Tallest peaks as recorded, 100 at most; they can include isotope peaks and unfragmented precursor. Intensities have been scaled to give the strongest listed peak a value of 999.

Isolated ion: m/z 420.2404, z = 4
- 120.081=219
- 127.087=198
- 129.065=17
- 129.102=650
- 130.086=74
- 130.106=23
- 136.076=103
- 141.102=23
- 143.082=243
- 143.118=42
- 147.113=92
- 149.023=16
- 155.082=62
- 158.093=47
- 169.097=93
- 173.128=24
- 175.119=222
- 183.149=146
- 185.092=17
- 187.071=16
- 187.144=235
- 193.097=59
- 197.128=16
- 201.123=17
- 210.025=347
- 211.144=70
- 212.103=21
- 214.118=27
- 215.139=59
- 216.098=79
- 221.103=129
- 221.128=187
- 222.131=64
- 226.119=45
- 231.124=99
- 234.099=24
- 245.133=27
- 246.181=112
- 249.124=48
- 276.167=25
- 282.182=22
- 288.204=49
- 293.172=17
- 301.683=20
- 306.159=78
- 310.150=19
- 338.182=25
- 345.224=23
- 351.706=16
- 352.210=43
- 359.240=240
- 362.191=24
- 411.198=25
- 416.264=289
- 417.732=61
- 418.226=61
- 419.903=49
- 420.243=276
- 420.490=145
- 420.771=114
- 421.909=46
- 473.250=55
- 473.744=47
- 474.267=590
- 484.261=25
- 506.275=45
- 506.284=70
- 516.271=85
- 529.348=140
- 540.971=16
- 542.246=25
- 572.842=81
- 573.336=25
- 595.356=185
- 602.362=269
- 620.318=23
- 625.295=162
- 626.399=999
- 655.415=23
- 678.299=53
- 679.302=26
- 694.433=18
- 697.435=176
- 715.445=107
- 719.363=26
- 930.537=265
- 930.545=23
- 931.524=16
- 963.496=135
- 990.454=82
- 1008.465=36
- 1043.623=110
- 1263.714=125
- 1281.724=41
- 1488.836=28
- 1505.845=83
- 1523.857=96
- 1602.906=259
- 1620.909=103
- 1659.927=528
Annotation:
175.12,y1+ +R
288.20,y2+ +I
359.24,y3+ +A
474.27,y4+ +D
602.36,y5+ +K
301.68,y5++
715.45,y6+ +I
930.54,y8+ +SQ
1043.62,y9+ +L
572.84,y10++ +T
1281.72,y11+ +H
1523.86,y13+ +NK
1620.91,y14+ +P
540.97,y14+++
155.08,b2+ +GP
418.23,b8++
963.50,b9+ +Q
158.09,y1-NH3+
293.17,y5-NH3++
697.44,y6-H2O+
1263.71,y11-H2O+
1505.85,y13-H2O+
1602.91,y14-H2O+
516.27,b5-H2O+
473.25,b9-H2O++
473.74,b9-NH3++
127.09,a2+
420.24,precursor++++
420.49,precursor++++ iso1
Candidates: {"GPNKHTLSQIKDAIR": "99%"}
PTMs: none
Elemental formula: C72H124N24O22
Calculated mass: 1676.9322 Da
Error: +0.2 ppm
Intensity explained: 37%
Bond coverage: 13 of 14

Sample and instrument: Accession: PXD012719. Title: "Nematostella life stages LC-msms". The sample material stems from Nematostella vectensis. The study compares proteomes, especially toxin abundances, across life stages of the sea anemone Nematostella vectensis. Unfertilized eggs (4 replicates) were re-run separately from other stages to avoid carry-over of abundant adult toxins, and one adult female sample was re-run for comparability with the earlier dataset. The protease used was trypsin. Recorded on Q Exactive. Fragment m/z values are singly charged equivalents where a charge could be assigned, and as recorded otherwise.